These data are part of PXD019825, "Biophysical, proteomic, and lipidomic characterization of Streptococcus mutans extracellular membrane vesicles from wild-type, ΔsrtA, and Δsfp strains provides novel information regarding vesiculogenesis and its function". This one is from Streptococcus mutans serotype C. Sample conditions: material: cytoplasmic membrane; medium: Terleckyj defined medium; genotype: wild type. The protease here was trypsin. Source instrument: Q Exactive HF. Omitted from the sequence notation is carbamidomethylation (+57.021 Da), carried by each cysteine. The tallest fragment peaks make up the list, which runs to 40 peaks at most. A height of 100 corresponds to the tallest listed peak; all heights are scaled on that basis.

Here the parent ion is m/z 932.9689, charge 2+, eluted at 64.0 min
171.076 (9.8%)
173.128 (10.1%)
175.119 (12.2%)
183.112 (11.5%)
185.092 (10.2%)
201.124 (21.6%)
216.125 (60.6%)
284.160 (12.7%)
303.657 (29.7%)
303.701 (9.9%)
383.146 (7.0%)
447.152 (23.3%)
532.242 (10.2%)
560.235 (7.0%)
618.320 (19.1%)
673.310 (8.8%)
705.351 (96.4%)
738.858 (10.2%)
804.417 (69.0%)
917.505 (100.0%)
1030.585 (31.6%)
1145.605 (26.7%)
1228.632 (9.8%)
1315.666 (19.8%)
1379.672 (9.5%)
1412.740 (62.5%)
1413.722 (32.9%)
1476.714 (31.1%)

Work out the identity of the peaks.
175.119 is y1 | 618.320 is y5 | 705.351 is y6 | 804.417 is y7 | 917.505 is y8 | 1030.585 is y9 | 1145.605 is y10 | 1379.672 is y12 | 1476.714 is y13 | 738.858 is y13²⁺ | 201.124 is b2 | 1412.740 is y13-CH4SO | 183.112 is b2-H2O | 284.160 is b3-H2O | 173.128 is a2 | 185.092 is int SP | 447.152 is int PSM(ox)D | 560.235 is int PSM(ox)DI

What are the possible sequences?
VTTSPSM(ox)DILVSSNLER
Conf.: near certain, 99%

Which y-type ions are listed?
y1, y5, y6, y7, y8, y9, y10, y12 and y13.